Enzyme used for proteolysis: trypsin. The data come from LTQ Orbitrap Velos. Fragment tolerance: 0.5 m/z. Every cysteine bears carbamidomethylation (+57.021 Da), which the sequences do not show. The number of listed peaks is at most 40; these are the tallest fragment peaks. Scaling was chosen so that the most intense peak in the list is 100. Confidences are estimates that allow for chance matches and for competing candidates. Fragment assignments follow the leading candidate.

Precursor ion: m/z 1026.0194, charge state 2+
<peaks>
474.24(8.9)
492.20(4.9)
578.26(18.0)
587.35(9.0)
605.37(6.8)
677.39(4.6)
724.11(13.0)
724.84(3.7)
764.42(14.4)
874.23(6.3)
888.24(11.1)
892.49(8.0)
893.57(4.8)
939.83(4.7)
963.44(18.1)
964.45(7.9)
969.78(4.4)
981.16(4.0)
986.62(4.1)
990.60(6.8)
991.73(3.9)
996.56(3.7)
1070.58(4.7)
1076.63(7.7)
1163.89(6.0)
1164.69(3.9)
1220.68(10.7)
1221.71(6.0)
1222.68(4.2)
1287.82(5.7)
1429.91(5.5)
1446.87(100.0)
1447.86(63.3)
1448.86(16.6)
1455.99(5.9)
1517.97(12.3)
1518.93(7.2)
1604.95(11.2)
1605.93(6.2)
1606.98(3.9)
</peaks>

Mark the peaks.
474.24 [y4-NH3+] | 578.26 [y5+] | 587.35 [b6-H2O+] | 605.37 [b6+] | 677.39 [y6+] | 724.11 [y14++] | 764.42 [y7+] | 888.24 [y18++ or b9+] | 892.49 [y8+] | 893.57 [y8+ isotope] | 963.44 [y9+] | 964.45 [y9+ isotope] | 969.78 [y19++] | 1070.58 [b11-H2O+] | 1076.63 [y10+] | 1220.68 [y12+] | 1221.71 [y12+ isotope] | 1287.82 [b13+] | 1446.87 [y14+] | 1447.86 [y14+ isotope] | 1455.99 [b15-H2O+] | 1517.97 [y15+] | 1518.93 [y15+ isotope] | 1604.95 [y16+] | 1605.93 [y16+ isotope]

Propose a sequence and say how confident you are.
1) LYGLSAPEGSLAQSVSSEQK | 0.99